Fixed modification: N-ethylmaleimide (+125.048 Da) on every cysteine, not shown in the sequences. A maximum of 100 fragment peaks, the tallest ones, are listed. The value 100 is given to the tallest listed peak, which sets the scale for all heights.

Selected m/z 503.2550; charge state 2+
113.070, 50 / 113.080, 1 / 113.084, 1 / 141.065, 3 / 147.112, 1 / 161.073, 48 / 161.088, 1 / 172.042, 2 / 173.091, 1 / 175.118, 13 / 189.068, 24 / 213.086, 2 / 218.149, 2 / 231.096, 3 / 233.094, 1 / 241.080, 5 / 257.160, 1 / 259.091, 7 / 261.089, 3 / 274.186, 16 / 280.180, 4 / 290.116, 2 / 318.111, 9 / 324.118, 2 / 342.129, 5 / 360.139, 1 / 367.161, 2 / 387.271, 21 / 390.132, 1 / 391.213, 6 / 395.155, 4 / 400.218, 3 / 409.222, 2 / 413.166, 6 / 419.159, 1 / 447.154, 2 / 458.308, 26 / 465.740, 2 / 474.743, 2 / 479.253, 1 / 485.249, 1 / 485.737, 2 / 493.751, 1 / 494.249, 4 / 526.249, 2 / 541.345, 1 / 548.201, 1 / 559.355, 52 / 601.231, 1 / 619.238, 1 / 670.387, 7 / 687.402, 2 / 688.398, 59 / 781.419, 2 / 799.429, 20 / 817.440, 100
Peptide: GMEETALVR
ID confidence: near certain
Modified residues: none; Molecular formula: C41H72N12O15S; Matched intensity: 83%; Neutral mass: 1004.495 Da; Stretches of unproven order: none
Peak annotations:
817.440  y7
688.398  y6
559.355  y5
161.073  a2
458.308  y4
189.068  b2
387.271  y3
799.429  y7-H2O
274.186  y2
175.118  y1
318.111  b3
670.387  y6-H2O
259.091  internal EE
241.080  internal EE-H2O
342.129  internal EET-H2O
494.249  prec-H2O(2+)
280.180  y5(2+)
261.089  internal ME
231.096  internal ET
400.218  y7-H2O(2+)
447.154  b4
474.743  y8(2+)
465.740  y8-H2O(2+)
213.086  internal ET-H2O
290.116  a3
409.222  y7(2+)
419.159  a4
360.139  internal EET
619.238  b6
233.094  internal ME-CO
541.345  y5-H2O
548.201  b5
257.160  y2-NH3
173.091  internal TA
390.132  internal MEE
601.231  b6-H2O

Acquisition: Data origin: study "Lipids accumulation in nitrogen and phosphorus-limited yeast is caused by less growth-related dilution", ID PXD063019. Species listed for the study: Yarrowia lipolytica and Rhodotorula toruloides. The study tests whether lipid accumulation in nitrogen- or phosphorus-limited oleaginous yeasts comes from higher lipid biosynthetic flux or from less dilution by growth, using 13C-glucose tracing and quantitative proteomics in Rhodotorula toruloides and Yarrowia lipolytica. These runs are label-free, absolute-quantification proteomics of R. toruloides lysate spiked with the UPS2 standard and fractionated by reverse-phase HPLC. Protease used: trypsin. Note that fragmentation was by HCD.